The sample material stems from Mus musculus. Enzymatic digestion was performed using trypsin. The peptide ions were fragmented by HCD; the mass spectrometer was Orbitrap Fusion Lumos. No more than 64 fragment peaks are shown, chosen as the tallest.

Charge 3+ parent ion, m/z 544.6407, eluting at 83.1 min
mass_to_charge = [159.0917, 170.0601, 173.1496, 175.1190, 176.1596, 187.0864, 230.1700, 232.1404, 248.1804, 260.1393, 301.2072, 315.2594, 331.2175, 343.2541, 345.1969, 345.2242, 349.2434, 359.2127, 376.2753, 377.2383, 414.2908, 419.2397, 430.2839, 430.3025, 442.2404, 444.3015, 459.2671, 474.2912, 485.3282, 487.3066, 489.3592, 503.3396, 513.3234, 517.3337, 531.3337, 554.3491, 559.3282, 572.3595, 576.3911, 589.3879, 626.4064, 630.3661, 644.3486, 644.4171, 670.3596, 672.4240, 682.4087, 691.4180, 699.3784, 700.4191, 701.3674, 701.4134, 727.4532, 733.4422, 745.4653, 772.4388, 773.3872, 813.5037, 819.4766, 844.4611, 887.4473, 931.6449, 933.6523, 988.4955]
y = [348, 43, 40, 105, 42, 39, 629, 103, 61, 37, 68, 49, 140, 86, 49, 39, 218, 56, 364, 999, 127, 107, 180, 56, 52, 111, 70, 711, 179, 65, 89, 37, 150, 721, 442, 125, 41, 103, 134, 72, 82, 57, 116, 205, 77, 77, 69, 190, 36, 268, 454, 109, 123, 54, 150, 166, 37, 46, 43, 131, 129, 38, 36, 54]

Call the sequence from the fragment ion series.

With a charge of 3+, the precursor at m/z 544.6407 amounts to 1630.900 Da as a neutral molecule.

Beginning at water plus a proton (19.018), read the y ions from the C-terminus:
y1 175.1190: +156.1012 = R
y2 232.1404: +57.0214 = G
y3 345.2242: +113.0838 = L/I
y4 459.2671: +114.0429 = N
y6 644.3486: +185.0815 = perhaps A + N, or G + Q (order unknown)
y7 701.3674: +57.0188 = G
y8 887.4473: +186.0799 = W
y9 988.4955: +101.0482 = T
Step from the final y ion to the whole peptide (MH+): 643.41 = residues left unassigned

With a proton (1.007) as the starting point, the b ladder from the N-terminus reads:
b1 331.2175: +330.2102 = T with the terminal +229.16
b2 430.2839: +99.0664 = V
b3 531.3337: +101.0498 = T
b4 644.4171: +113.0834 = L/I
b5 745.4653: +101.0482 = T

These steps get as far as [+229.1629]-TVTLTWG{185.0815}NLGR, leaving the gaps open. I and L are not distinguished.

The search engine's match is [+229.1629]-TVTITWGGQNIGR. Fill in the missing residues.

185.0815: GQ, 185.080 by calculation
Whole peptide: calculated 1630.899 Da, measured 1630.900.

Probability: 99%
Ion assignments:
y1: 175.1190
y2: 232.1404
y3: 345.2242
y4: 459.2671
y6: 644.3486
y7: 701.3674
y8: 887.4473
y9: 988.4955
b1: 331.2175
b2: 430.2839
b3: 531.3337
b4: 644.4171
b5: 745.4653
y4-NH3: 442.2404
b3-H2O: 513.3234
b4-H2O: 626.4064
b5-H2O: 727.4532
a3: 503.3396
immonium W: 159.0917
tag ion: 230.1700